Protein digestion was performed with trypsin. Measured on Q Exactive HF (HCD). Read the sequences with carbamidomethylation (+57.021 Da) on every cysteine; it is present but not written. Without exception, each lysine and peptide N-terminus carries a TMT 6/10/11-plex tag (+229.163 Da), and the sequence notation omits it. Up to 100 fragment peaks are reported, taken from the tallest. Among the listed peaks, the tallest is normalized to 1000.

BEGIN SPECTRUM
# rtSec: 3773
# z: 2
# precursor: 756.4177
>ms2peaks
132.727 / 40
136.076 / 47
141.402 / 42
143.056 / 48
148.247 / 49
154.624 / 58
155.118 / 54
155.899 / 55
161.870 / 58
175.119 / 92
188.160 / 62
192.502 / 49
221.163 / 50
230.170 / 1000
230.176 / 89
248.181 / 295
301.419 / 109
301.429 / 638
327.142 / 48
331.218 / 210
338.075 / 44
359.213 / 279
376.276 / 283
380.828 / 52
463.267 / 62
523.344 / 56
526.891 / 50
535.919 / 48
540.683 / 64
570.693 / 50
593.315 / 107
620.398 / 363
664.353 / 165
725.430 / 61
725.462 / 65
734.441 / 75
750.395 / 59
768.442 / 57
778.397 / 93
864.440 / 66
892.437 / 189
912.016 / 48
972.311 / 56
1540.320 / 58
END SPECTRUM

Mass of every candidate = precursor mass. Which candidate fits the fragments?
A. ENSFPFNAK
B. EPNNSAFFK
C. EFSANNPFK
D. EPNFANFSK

Answer: C
Matched b and y ions per candidate: 2 for A, 3 for B, 9 for C and 2 for D.

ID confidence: very strong
Peak labels:
* 230.170 = whole tag
* 331.218 = a1
* 359.213 = b1
* 376.276 = y1
* 523.344 = y2
* 593.315 = b3
* 620.398 = y3
* 664.353 = b4
* 734.441 = y4
* 750.395 = a5
* 778.397 = b5
* 864.440 = a6
* 892.437 = b6